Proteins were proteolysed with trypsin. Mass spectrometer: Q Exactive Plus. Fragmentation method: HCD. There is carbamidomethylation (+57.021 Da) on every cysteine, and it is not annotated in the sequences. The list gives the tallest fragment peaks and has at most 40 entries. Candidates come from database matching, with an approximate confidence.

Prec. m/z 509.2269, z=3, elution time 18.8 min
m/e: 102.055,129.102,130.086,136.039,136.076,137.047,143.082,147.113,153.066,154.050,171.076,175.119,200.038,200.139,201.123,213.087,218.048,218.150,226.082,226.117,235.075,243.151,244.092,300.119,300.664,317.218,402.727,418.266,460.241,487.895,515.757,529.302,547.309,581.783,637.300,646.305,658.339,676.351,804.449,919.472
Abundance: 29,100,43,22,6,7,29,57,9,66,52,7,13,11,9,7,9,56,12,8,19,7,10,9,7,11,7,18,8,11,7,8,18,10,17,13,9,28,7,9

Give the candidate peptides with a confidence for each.
SM[+15.9949]ENEDKEETVAK
ID confidence: 99%

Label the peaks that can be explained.
147.113 y(1), 218.150 y(2), 317.218 y(3), 418.266 y(4), 547.309 y(5), 676.351 y(6), 804.449 y(7), 402.727 y(7) 2+, 919.472 y(8), 460.241 y(8) 2+, 581.783 y(10) 2+, 646.305 y(11) 2+, 235.075 b(2), 129.102 y(1)-H2O, 130.086 y(1)-NH3, 200.139 y(2)-H2O, 201.123 y(2)-NH3, 529.302 y(5)-H2O, 658.339 y(6)-H2O, 515.757 y(9)-H2O 2+, 637.300 y(11)-H2O 2+, 171.076 b(2)-CH4SO, 300.119 b(3)-CH4SO, 487.895 precursor-CH4SO 3+, 226.082 int EN-H2O, 244.092 int EN, 102.055 immonium E

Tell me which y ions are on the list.
y1, y2, y3, y4, y5, y6, y7, y8, y10 and y11.